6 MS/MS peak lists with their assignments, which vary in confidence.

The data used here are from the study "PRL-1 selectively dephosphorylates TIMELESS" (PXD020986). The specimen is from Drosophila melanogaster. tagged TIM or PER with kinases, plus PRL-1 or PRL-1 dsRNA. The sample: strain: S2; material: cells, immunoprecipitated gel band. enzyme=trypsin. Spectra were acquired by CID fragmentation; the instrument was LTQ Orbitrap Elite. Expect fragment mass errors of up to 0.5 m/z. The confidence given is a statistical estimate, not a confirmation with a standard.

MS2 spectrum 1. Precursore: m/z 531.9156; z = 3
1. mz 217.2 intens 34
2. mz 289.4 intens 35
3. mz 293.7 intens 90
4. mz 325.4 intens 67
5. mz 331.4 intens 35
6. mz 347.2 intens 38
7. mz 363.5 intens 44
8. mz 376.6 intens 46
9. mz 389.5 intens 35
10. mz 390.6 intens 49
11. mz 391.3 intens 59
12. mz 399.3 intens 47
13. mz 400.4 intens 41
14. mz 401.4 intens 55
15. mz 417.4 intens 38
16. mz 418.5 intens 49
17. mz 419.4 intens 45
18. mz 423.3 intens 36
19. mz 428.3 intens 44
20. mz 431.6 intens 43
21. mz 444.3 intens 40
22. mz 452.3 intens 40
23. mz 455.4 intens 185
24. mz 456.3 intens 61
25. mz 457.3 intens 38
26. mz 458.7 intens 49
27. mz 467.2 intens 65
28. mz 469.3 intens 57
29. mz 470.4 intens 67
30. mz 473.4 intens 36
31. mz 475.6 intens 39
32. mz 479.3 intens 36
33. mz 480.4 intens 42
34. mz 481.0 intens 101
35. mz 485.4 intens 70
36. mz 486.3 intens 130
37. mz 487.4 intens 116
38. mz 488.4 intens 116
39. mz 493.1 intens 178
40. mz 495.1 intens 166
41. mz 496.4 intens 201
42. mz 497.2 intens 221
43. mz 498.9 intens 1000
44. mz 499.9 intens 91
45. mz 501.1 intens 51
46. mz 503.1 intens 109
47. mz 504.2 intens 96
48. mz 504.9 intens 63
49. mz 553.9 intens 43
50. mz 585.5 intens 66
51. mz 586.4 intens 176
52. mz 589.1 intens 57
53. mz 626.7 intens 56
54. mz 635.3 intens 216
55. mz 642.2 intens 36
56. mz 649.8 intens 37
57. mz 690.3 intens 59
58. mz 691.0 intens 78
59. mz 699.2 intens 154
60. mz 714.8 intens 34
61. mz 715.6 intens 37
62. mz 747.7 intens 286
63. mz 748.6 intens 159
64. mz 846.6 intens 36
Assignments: 586.4 -> y5+, 293.7 -> y5++, 846.6 -> y7+, 699.2 -> y12++, 747.7 -> y13++, 498.9 -> y13+++, 635.3 -> b6+
ID: VPEGDHIMEPVAYH
Conf.: 0.98
Could also be: none close
Protein: Protein timeless (tim, P49021)
Protein positions: 1031-1044
Cleavage: one end was not made by the enzyme

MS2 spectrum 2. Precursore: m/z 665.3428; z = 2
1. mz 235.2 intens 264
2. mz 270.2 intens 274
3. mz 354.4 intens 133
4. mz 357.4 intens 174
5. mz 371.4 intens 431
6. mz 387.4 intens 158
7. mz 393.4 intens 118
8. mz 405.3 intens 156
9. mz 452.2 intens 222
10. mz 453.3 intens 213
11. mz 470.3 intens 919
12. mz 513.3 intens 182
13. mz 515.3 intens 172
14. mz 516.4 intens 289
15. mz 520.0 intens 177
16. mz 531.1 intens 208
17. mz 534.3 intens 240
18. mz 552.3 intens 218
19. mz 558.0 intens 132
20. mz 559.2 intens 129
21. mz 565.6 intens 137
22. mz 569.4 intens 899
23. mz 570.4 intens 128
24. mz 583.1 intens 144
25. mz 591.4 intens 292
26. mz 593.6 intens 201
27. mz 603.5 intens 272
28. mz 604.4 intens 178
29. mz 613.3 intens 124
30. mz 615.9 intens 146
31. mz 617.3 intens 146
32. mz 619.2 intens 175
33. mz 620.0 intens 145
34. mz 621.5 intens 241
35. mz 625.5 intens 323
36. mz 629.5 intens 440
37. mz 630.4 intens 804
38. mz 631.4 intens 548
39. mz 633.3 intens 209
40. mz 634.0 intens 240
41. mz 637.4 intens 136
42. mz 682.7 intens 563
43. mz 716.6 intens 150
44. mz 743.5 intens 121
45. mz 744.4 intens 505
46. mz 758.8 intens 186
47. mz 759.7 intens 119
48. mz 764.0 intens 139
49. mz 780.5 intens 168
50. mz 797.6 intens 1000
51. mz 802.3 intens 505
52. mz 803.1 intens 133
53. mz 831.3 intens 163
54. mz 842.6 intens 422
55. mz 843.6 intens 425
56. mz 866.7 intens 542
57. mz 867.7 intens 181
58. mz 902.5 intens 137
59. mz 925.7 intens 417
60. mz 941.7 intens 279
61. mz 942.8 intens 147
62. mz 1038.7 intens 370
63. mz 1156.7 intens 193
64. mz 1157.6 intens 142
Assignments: 270.2 -> y2+, 371.4 -> y3+, 470.3 -> y4+, 569.4 -> y5+, 682.7 -> y6+, 797.6 -> y7+, 925.7 -> y8+, 1038.7 -> y9+, 520.0 -> y9++, 405.3 -> b3+, 780.5 -> y7-NH3+, 387.4 -> b3-H2O+, 515.3 -> b4-H2O+, 516.4 -> b4-NH3+, 630.4 -> b5-H2O+, 743.5 -> b6-H2O+, 842.6 -> b7-H2O+, 941.7 -> b8-H2O+, 1156.7 -> b10-H2O+, 570.4 -> y5+ isotope, 942.8 -> b8-H2O+ isotope, 1157.6 -> b10-H2O+ isotope
ID: QYLQDLVVTNH
Conf.: 0.99
Could also be: none close
Protein: Protein timeless (tim, P49021)
Protein positions: 746-756
Cleavage: one end was not made by the enzyme

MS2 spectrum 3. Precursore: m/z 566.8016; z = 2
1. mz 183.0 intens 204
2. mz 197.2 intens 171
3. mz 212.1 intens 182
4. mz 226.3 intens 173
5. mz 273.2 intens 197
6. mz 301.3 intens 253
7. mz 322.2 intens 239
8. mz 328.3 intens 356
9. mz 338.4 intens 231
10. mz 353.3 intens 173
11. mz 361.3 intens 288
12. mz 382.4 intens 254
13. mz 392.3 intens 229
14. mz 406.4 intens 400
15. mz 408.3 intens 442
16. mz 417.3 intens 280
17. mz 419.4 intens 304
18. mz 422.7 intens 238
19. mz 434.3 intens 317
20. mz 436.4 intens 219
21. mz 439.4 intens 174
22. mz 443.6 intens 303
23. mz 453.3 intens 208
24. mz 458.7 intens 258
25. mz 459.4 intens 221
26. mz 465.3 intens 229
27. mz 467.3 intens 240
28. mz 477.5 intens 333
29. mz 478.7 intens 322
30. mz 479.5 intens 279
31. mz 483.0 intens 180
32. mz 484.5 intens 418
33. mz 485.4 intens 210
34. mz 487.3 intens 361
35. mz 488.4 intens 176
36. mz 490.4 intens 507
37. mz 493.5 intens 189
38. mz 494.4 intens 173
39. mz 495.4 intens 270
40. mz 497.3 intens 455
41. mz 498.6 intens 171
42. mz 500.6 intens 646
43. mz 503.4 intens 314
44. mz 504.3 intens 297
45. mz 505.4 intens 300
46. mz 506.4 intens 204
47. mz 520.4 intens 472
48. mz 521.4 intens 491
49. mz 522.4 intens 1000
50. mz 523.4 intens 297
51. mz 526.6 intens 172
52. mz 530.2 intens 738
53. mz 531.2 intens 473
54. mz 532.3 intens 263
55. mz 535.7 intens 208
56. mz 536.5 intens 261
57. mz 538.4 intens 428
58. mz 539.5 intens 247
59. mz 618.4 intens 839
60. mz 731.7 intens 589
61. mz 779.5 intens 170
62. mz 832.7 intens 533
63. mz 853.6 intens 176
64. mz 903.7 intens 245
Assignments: 361.3 -> y3+, 490.4 -> y4+, 618.4 -> y5+, 731.7 -> y6+, 832.7 -> y7+, 903.7 -> y8+, 538.4 -> y10++, 301.3 -> b4+, 212.1 -> b3-H2O+, 853.6 -> b9-H2O+, 273.2 -> a4+
ID: GTAATLQEVSR
Conf.: 0.99
Could also be: none close
Protein: Protein timeless (tim, P49021)
Protein positions: 302-312
Cleavage: one end was not made by the enzyme

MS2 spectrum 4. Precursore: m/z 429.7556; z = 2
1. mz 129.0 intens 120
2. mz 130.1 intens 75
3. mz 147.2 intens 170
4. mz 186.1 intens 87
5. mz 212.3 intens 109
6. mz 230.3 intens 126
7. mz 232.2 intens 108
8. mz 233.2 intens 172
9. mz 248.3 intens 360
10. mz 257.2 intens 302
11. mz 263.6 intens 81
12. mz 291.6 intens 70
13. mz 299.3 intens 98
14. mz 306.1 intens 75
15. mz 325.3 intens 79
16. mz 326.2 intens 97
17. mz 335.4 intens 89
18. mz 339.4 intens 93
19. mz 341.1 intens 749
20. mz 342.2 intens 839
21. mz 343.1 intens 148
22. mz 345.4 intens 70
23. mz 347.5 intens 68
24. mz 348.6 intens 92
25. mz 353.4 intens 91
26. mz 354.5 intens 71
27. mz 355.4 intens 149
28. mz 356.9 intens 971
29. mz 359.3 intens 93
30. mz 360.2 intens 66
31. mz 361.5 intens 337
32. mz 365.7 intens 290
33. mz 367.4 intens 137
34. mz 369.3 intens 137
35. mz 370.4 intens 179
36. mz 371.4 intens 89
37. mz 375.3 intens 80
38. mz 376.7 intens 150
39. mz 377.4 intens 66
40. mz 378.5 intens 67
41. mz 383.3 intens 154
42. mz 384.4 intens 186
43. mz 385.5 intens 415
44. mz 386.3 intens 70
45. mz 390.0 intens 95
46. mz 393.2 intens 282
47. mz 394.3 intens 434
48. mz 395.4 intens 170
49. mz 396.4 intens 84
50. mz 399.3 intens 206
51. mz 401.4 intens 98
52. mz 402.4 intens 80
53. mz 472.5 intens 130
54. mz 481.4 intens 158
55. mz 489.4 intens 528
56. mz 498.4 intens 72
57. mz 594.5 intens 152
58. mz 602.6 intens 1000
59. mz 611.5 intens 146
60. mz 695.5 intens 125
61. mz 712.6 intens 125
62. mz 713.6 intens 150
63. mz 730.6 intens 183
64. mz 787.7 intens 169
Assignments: 147.2 -> y1+, 248.3 -> y2+, 361.5 -> y3+, 489.4 -> y4+, 602.6 -> y5+, 730.6 -> y6+, 787.7 -> y7+, 394.3 -> y7++, 129.0 -> b2+, 257.2 -> b3+, 370.4 -> b4+, 498.4 -> b5+, 611.5 -> b6+, 230.3 -> y2-H2O+, 472.5 -> y4-NH3+, 353.4 -> b4-NH3+, 481.4 -> b5-NH3+, 594.5 -> b6-NH3+, 695.5 -> b7-NH3+, 712.6 -> b7+ or y6-H2O+
ID: AGQLQLTK
Conf.: 0.99
Could also be: none close
Protein: Protein timeless (tim, P49021)
Protein positions: 472-479
Cleavage: one end was not made by the enzyme

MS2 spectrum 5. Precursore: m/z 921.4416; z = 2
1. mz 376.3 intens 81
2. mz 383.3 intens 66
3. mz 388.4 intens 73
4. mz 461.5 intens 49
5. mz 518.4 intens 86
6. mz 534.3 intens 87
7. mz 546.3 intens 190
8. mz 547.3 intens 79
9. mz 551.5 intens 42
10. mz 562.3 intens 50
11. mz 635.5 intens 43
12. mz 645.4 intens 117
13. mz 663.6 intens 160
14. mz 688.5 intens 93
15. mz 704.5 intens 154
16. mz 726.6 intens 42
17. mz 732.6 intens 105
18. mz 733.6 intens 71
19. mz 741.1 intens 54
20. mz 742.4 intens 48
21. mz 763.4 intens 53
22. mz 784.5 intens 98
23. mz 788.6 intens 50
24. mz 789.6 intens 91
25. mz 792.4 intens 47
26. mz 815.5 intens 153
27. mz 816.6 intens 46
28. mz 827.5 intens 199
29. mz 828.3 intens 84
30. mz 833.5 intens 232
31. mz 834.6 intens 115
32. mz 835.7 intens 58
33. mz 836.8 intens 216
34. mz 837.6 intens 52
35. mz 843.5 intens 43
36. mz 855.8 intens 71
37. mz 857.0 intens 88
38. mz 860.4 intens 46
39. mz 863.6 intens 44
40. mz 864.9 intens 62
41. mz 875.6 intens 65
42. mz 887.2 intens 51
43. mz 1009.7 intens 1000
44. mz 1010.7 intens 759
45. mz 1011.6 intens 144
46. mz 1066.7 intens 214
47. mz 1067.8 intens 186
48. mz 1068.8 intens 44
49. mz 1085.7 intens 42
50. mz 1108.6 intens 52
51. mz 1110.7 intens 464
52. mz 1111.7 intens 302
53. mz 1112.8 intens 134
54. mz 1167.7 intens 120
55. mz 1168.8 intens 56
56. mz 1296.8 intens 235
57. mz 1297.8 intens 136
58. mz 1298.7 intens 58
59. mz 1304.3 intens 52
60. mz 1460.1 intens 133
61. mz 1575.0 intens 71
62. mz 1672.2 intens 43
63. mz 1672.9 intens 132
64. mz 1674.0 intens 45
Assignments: 388.4 -> y4+, 551.5 -> y5+, 1009.7 -> y9+, 1110.7 -> y10+, 1296.8 -> y11+, 1575.0 -> y13+, 836.8 -> y14++, 383.3 -> b3+, 546.3 -> b4+, 732.6 -> b5+, 833.5 -> b6+, 827.5 -> y14-H2O++, 815.5 -> b6-H2O+, 518.4 -> a4+, 704.5 -> a5+, 547.3 -> b4+ isotope, 816.6 -> b6-H2O+ isotope, 834.6 -> b6+ isotope, 1010.7 -> y9+ isotope, 1111.7 -> y10+ isotope, 1297.8 -> y11+ isotope
ID: [Carbamidomethyl]-IPDYWTPETMYGLAK
Conf.: 0.60
Could also be: IPD[Carbamidomethyl]YWTPETMYGLAK (prob. 0.25)
Same sequence; the site is what is uncertain.
Protein: Protein timeless (tim, P49021)
Protein positions: 1092-1106

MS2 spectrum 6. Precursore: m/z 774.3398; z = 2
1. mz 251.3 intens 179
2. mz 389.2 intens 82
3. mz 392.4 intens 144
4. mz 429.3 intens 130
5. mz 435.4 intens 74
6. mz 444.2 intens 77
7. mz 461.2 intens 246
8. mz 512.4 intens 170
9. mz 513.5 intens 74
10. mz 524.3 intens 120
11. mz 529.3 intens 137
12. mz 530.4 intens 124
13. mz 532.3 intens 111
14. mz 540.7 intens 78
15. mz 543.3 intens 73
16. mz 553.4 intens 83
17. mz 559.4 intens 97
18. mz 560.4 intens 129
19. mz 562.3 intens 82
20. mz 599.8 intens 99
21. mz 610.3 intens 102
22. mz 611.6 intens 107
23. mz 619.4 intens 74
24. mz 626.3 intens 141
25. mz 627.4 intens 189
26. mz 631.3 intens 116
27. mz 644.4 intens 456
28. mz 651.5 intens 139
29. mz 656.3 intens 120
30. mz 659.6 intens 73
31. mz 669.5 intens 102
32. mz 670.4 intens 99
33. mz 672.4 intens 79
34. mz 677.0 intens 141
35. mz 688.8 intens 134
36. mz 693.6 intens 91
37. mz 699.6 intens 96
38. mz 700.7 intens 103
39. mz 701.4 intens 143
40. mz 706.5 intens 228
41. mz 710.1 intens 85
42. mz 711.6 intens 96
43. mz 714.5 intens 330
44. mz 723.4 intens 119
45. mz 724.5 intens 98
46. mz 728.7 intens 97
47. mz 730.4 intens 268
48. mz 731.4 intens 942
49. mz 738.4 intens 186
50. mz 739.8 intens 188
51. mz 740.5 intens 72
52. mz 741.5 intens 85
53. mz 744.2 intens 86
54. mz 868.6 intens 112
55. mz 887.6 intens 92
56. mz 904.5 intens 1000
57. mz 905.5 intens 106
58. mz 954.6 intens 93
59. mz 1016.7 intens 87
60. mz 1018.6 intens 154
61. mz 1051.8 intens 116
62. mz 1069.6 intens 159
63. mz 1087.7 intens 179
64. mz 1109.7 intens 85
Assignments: 461.2 -> y4+, 532.3 -> y5+, 619.4 -> y6+, 706.5 -> y7+, 904.5 -> y9+, 1018.6 -> y10+, 429.3 -> b4+, 530.4 -> b5+, 644.4 -> b6+, 741.5 -> b7+, 1016.7 -> b10+, 1087.7 -> b11+, 444.2 -> y4-NH3+, 512.4 -> b5-H2O+, 626.3 -> b6-H2O+, 627.4 -> b6-NH3+, 1069.6 -> b11-H2O+, 905.5 -> y9+ isotope
ID: VNNTTNPTSSAPQGC[Carbamidomethyl]
Conf.: 0.99
Could also be: none close
Protein: Protein timeless (tim, P49021)
Protein positions: 410-424
Cleavage: one end was not made by the enzyme